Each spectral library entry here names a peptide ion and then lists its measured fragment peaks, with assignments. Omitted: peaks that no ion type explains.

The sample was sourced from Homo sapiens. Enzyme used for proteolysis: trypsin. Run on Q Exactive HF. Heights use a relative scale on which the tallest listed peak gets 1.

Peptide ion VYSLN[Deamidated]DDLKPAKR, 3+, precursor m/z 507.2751
136.076  1.00 [imm. Y]
169.097  0.05 [internal PA]
173.128  0.30 [internal SL-CO]
175.119  0.19 [y1]
201.123  0.06 [internal SL]
235.144  0.62 [a2]
263.139  0.06 [b2]
332.161  0.05 [b3-H2O]
459.170  0.04 [internal LN[Deamidated]DD]
471.303  0.49 [y4]
471.771  0.07 [y8++]
529.284  0.17 [y9++]
585.824  0.05 [y10++]
629.340  0.24 [y11++]
710.874  0.05 [y12++]
712.479  0.07 [y6]
827.509  0.05 [y7]
1057.557  0.31 [y9]
Match confidence: 99%

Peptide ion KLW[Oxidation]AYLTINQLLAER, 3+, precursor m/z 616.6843
136.076  0.21 [imm. Y]
159.092  0.07 [imm. W]
175.119  0.27 [y1]
187.144  0.10 [internal LT-CO]
197.128  0.04 [internal LT-H2O]
215.139  0.11 [internal LT]
227.176  0.03 [internal LL]
228.135  0.06 [internal IN]
242.186  0.12 [b2]
243.109  0.09 [internal NQ]
304.163  0.08 [y2]
358.176  0.10 [y3-NH3]
375.198  0.49 [y3]
387.204  0.03 [internal LW[Oxidation]A]
444.260  0.06 [b3]
488.283  1.00 [y4]
515.300  0.08 [b4]
601.367  0.63 [y5]
678.362  0.18 [b5]
712.408  0.10 [y6-NH3]
729.432  0.27 [y6]
791.445  0.18 [b6]
843.467  0.62 [y7]
874.481  0.28 [b7-H2O]
892.494  0.24 [b7]
939.533  0.03 [y8-NH3]
956.559  0.10 [y8]
987.562  0.03 [b8-H2O]
1005.579  0.13 [b8]
1057.589  0.10 [y9]
1119.626  0.06 [b9]
Match confidence: 90%